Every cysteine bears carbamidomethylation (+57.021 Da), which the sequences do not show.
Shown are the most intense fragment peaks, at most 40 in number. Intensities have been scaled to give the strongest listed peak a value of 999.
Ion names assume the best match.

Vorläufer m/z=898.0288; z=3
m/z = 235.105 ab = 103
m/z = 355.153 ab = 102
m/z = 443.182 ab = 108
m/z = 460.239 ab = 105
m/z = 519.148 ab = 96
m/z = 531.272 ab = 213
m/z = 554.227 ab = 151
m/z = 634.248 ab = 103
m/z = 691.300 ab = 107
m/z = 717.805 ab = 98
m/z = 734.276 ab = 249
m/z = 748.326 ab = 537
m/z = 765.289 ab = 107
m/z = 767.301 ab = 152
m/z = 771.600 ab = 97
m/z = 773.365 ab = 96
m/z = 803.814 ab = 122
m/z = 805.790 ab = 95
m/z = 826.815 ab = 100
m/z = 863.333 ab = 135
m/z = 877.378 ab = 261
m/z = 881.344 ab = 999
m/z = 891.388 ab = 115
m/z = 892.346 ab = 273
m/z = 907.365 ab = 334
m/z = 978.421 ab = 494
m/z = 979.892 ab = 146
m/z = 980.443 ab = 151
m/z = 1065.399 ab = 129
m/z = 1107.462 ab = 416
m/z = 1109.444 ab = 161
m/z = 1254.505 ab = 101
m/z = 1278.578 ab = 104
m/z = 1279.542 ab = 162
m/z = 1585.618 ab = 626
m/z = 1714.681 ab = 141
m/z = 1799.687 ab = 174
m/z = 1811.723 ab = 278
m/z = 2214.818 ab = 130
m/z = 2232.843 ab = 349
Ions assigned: 460.239 y4 | 531.272 y5 | 691.300 y6 | 748.326 y7 | 877.378 y8 | 978.421 y9 | 1811.723 y16 | 979.892 y17^2+ | 734.276 b6 | 881.344 b7 | 1107.462 b9 | 554.227 b9^2+ | 1254.505 b10 | 1585.618 b13 | 1714.681 b14 | 2232.843 b19 | 863.333 b7-H2O | 2214.818 b19-H2O | 892.346 parent-NH3^3+ | 519.148 DQCD internal
ID: SKDQCDFPEFCNGETEGCAPDTK
Est. probability: 99%
Modified residues: only the fixed ones | Molecular formula: C109H162N30O44S3 | Precursor error: +4.5 ppm | Matched intensity: 69% | Backbone bonds with an ion: 11 of 22 | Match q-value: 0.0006 | Protein: A disintegrin and metallopeptidase domain 3 (Adam3, F8VQ03) | Residues the ladder does not order: S1-D6, P8-E9, C11-G13, P20-K23

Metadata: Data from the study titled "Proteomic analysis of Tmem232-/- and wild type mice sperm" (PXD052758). Taxonomy: Mus musculus. The sample: material: sperm from caudal epididymis; time: 8 weeks old; multiplexed genotypes: Tmem232 knockout and wild type. Protein digestion was performed with trypsin. Measurements were performed with timsTOF Pro as the instrument. The software merged each recognised isotope cluster into one peak at charge 1.